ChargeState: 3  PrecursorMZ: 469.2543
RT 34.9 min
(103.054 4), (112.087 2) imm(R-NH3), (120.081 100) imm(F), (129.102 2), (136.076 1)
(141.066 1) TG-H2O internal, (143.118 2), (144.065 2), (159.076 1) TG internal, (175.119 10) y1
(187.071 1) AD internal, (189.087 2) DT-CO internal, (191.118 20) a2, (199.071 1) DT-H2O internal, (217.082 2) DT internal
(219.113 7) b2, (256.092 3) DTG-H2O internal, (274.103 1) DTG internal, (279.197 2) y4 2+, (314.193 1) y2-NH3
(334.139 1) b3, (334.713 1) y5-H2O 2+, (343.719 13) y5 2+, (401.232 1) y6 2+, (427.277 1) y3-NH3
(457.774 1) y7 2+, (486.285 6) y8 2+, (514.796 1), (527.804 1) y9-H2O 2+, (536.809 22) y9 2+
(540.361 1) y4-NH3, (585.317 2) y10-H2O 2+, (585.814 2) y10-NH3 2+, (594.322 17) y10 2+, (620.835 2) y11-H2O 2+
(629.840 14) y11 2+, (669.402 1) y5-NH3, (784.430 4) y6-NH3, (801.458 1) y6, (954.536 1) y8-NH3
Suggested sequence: FADTGIDELLRR
Chance of being right: 99%
PTMs: none; Calculated mass: 1404.7361 Da; Precursor mass error: +3.5 ppm; From protein: Probable chemoreceptor glutamine deamidase CheD (cheD, C7GBT1); Order not shown by the fragments: L9-R11

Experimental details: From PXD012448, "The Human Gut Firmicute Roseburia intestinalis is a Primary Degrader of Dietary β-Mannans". Derived from Roseburia intestinalis L1-82. Sample conditions: strain: L1-82; genome: PRJNA30005; medium: YCFA with 0.5% glucose; time: mid-exponential phase. Digested with trypsin. The fragmentation method was HCD, and the measurements were made on Q Exactive.